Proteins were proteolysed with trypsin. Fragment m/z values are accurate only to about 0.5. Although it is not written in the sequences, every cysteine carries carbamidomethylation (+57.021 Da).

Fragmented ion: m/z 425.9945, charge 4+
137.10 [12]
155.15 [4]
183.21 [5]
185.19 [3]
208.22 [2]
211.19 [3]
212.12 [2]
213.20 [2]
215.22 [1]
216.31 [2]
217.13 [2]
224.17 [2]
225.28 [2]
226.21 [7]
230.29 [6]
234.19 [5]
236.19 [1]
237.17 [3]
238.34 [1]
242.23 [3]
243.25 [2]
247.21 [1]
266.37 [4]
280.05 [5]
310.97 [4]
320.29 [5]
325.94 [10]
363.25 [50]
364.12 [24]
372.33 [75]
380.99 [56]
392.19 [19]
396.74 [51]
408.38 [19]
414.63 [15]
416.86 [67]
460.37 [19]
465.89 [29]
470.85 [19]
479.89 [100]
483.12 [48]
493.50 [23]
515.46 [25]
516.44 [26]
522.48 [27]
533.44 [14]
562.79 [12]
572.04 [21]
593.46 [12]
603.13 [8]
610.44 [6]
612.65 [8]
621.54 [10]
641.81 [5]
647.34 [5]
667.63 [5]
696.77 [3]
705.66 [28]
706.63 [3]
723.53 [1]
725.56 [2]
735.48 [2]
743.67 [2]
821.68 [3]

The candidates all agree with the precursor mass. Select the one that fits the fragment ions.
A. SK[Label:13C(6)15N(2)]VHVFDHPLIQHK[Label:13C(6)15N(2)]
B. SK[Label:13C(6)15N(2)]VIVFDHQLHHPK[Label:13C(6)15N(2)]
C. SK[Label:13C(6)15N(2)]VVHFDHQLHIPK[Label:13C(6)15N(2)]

SK[Label:13C(6)15N(2)]VHVFDHPLIQHK[Label:13C(6)15N(2)], option A. The b and y ion matches total 22 for A, 8 for B and 18 for C.

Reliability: near certain
Matched peaks: 155.15 (y1+); 533.44 (y4+); 743.67 (y6+); 372.33 (y6++); 572.04 (y9++); 621.54 (y10++); 414.63 (y10+++); 493.50 (y12+++); 224.17 (b2+); 460.37 (b4+); 479.89 (b8++); 705.66 (b12++); 137.10 (y1-H2O+); 515.46 (y4-H2O+); 562.79 (y9-H2O++); 470.85 (b8-H2O++ or b12+++); 516.44 (b13+++ or y4-NH3+)